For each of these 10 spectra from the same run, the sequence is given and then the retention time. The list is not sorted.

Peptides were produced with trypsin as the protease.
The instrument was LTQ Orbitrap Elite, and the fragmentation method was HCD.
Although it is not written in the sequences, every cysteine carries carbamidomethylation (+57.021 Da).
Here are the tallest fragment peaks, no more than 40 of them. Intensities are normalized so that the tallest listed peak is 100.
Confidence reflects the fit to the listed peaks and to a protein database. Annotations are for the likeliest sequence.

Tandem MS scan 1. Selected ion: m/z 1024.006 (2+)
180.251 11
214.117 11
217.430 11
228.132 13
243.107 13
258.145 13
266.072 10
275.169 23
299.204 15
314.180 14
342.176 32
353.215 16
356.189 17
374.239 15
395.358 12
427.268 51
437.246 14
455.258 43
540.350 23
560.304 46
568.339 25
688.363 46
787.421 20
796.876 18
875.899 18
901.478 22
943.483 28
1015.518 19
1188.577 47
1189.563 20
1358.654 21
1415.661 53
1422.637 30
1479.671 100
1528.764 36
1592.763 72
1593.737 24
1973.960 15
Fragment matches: {"275.169": "y2 +QK", "374.239": "y3 +V", "560.304": "y5 +GE", "688.363": "y6 +Q", "787.421": "y7 +V", "901.478": "y8 +N", "1188.577": "y11 +GTE", "1422.637": "y13 +SM[+15.9949]", "1479.671": "y14 +G", "1592.763": "y15 +L", "796.876": "y15++", "356.189": "b5", "455.258": "b6 +V", "568.339": "b7 +L", "258.145": "y2-NH3", "1415.661": "y14-CH4SO", "437.246": "b6-H2O", "540.350": "a7", "214.117": "int(NV)", "228.132": "int(VQ)", "342.176": "int(NVQ)"}
Putative peptide: GALGGVLGSM[+15.9949]GTENVQGEVQK
Probability: 0.99
Also possible: n/a
tR = 35.0 min

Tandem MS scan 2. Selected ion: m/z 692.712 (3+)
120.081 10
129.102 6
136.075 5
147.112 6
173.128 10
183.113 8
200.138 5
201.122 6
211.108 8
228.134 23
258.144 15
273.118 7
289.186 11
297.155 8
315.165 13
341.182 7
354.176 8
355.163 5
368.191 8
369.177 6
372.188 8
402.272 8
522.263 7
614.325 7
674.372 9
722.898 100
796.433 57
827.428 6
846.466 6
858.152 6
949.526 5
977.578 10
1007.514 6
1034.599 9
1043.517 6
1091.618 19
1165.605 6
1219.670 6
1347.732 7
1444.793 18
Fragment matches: {"147.112": "y1 +K", "289.186": "y3 +AA", "402.272": "y4 +I", "977.578": "y9", "1034.599": "y10 +G", "1091.618": "y11 +G", "1219.670": "y12 +Q", "1347.732": "y14 +GA", "674.372": "y14++", "1444.793": "y15 +P", "722.898": "y15++", "796.433": "y16++ +F", "228.134": "b2 +LN", "315.165": "b3 +S", "129.102": "y1-H2O", "201.122": "y2-NH3", "211.108": "b2-NH3", "297.155": "b3-H2O", "368.191": "b4-H2O", "369.177": "b4-NH3", "614.325": "b6-H2O", "200.138": "a2", "258.144": "int(SAV)", "273.118": "int(NSA)", "354.176": "int(PGAQ)", "372.188": "int(NSAV)", "120.081": "immonium F"}
Putative peptide: LNSAVFPGAQGGPLEHVIAAK
Probability: 0.99
Also possible: n/a
tR = 42.4 min

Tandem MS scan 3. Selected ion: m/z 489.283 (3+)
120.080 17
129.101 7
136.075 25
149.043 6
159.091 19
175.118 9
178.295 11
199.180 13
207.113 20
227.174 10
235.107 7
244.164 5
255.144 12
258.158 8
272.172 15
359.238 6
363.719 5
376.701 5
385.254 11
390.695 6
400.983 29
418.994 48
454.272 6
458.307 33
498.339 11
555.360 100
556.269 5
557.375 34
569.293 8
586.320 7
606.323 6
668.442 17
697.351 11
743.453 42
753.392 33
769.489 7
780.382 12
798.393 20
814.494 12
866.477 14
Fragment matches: {"175.118": "y1 +R", "272.172": "y2 +P", "385.254": "y3 +I", "498.339": "y4 +L", "555.360": "y5 +G", "668.442": "y6 +I", "769.489": "y7 +T", "454.272": "b4", "569.293": "b5 +D", "697.351": "b6 +Q", "798.393": "b7 +T", "255.144": "y2-NH3", "780.382": "b7-H2O", "390.695": "b7-H2O++"}
Putative peptide: KDPLDQTIGLIPR
Probability: 0.99
Also possible: n/a
tR = 42.8 min

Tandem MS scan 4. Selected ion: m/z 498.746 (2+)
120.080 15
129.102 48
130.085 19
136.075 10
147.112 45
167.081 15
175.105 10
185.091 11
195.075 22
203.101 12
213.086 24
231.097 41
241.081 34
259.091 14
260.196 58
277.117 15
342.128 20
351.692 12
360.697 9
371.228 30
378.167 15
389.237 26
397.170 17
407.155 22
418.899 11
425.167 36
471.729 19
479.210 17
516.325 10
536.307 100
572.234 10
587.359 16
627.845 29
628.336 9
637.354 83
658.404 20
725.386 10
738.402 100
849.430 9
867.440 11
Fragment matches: {"147.112": "y1 +K", "260.196": "y2 +I", "389.237": "y3 +E", "536.307": "y4 +F", "637.354": "y5 +T", "738.402": "y6 +T", "867.440": "y7 +E", "259.091": "b2 +EE", "129.102": "y1-H2O", "130.085": "y1-NH3", "371.228": "y3-H2O", "360.697": "y6-H2O++", "849.430": "y7-H2O", "241.081": "b2-H2O", "342.128": "b3-H2O", "231.097": "a2", "175.105": "int(TT-CO)", "185.091": "int(TT-H2O)", "203.101": "int(TT)", "277.117": "int(FE)", "378.167": "int(TFE)", "479.210": "int(ETTF)", "120.080": "immonium F"}
Putative peptide: EETTFEIK
Probability: 0.99
Also possible: n/a
tR = 29.4 min

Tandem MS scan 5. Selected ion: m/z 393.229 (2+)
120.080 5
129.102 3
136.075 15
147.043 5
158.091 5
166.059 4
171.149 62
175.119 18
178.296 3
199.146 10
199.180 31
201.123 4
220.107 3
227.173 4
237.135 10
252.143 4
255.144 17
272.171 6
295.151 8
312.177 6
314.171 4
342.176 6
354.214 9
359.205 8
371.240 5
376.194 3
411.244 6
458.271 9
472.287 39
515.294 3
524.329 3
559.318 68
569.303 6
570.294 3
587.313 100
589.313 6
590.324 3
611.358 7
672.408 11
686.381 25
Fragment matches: {"175.119": "y1 +R", "272.171": "y2 +P", "359.205": "y3 +S", "472.287": "y4 +L", "587.313": "y5 +D", "686.381": "y6 +V", "199.146": "b2 +VV", "314.171": "b3 +D", "158.091": "y1-NH3", "255.144": "y2-NH3", "342.176": "y3-NH3", "569.303": "y5-H2O", "171.149": "a2", "201.123": "int(LS)"}
Putative peptide: VVDLSPR
Probability: 0.99
Also possible: n/a
tR = 25.1 min

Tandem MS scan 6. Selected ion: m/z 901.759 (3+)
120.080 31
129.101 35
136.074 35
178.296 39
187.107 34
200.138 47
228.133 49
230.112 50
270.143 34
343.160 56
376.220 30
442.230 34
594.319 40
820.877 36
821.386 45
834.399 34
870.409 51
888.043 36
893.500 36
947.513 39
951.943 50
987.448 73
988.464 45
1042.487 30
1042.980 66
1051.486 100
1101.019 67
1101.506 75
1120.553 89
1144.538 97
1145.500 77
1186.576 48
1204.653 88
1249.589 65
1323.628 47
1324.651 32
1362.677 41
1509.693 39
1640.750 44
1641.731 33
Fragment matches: {"376.220": "y4", "594.319": "y6 +AF", "1186.576": "y12", "1323.628": "y13 +H", "1509.693": "y15 +GE", "1640.750": "y16 +M", "820.877": "y16++", "870.409": "y17++ +V", "951.943": "y18++ +Y", "987.448": "y19++ +A", "1051.486": "y20++ +Q", "1101.019": "y21++ +V", "1144.538": "y22++ +S", "187.107": "b2 +VS", "129.101": "y1-H2O", "200.138": "y2-H2O", "1042.487": "y20-H2O++", "1042.980": "y20-NH3++", "270.143": "b3-H2O", "228.133": "int(VQ)", "230.112": "int(TQ)", "120.080": "immonium F", "136.074": "immonium Y", "821.386": "y16++ M+1"}
Putative peptide: VSTQSVQAYVMGEHGDSSFVAFSAAK
Probability: 0.99
Also possible: n/a
tR = 43.5 min

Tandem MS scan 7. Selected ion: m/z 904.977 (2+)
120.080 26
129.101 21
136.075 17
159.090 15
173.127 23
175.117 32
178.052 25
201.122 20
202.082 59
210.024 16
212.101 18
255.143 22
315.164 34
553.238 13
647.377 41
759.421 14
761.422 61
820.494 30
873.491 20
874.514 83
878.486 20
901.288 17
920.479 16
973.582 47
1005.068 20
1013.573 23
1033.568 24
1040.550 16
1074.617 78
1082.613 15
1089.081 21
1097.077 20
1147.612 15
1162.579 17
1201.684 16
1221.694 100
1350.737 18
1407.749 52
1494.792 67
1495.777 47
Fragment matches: {"175.117": "y1 +R", "647.377": "y5", "761.422": "y6 +N", "874.514": "y7 +I", "973.582": "y8 +V", "1074.617": "y9 +T", "1221.694": "y10 +F", "1350.737": "y11 +E", "1407.749": "y12 +G", "1494.792": "y13 +S", "202.082": "b2 +SN", "315.164": "b3 +L", "1162.579": "b11", "173.127": "int(LS-CO)", "201.122": "int(LS)", "212.101": "int(NP)", "120.080": "immonium F", "136.075": "immonium Y"}
Putative peptide: SNLSGEFTVINPYLVR
Probability: 0.99
Also possible: n/a
tR = 48.6 min

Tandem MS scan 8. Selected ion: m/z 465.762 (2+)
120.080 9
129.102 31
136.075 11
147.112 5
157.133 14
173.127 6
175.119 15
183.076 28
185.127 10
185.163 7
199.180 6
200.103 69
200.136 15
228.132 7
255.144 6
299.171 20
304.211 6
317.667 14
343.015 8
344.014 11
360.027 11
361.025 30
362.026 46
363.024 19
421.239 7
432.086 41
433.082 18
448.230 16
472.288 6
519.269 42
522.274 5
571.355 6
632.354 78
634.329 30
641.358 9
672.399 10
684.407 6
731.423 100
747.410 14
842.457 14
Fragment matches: {"175.119": "y1 +R", "448.230": "y3 +LC", "519.269": "y4 +A", "632.354": "y5 +L", "731.423": "y6 +V", "200.103": "b2 +AQ", "299.171": "b3 +V", "842.457": "y7-NH3", "183.076": "b2-NH3", "157.133": "int(LA-CO)", "185.127": "int(LA)", "228.132": "int(QV)"}
Putative peptide: AQVLALCR
Probability: 0.99
Also possible: n/a
tR = 30.2 min

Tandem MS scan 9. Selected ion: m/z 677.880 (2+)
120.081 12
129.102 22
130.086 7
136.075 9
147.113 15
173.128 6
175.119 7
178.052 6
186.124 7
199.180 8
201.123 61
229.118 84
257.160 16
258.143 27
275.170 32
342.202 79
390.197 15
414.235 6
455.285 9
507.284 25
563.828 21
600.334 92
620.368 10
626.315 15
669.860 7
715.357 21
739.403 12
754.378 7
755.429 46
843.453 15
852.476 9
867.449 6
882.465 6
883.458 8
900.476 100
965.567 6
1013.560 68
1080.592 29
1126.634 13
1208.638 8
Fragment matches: {"147.113": "y1 +K", "275.170": "y2 +Q", "390.197": "y3 +D", "600.334": "y5 +PL", "715.357": "y6 +D", "843.453": "y7 +K", "900.476": "y8 +G", "1013.560": "y9 +L", "507.284": "y9++", "1126.634": "y10 +L", "563.828": "y10++", "620.368": "y11++ +L", "229.118": "b2 +DL", "342.202": "b3 +L", "455.285": "b4 +L", "755.429": "b7 +GKD", "852.476": "b8 +P", "965.567": "b9 +L", "1080.592": "b10 +D", "1208.638": "b11 +Q", "129.102": "y1-H2O", "130.086": "y1-NH3", "257.160": "y2-H2O", "258.143": "y2-NH3", "882.465": "y8-H2O", "883.458": "y8-NH3", "201.123": "a2", "186.124": "int(GK)", "414.235": "int(LGKD)"}
Putative peptide: DLLLGKDPLDQK
Probability: 0.99
Also possible: n/a
tR = 39.0 min

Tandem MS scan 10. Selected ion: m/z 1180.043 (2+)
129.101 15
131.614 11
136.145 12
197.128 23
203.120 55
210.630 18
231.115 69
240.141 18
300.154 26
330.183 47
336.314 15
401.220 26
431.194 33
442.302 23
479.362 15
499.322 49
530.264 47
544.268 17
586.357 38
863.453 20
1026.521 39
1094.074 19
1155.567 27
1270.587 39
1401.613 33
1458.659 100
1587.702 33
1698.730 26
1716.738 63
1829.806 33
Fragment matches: {"442.302": "y4", "499.322": "y5 +G", "586.357": "y6 +S", "863.453": "y8 +NY", "1026.521": "y9 +Y", "1155.567": "y10 +E", "1270.587": "y11 +D", "1401.613": "y12 +M", "1458.659": "y13 +G", "1587.702": "y14 +E", "1716.738": "y15 +E", "1829.806": "y16 +I", "231.115": "b2 +MV", "330.183": "b3 +V", "401.220": "b4 +A", "530.264": "b5 +E", "129.101": "y1-H2O", "1698.730": "y15-H2O", "203.120": "a2", "197.128": "int(PV)", "300.154": "int(VAE)"}
Putative peptide: MVVAEIEEGMDEYNYSGPVVK
Probability: 0.99
Also possible: n/a
tR = 46.1 min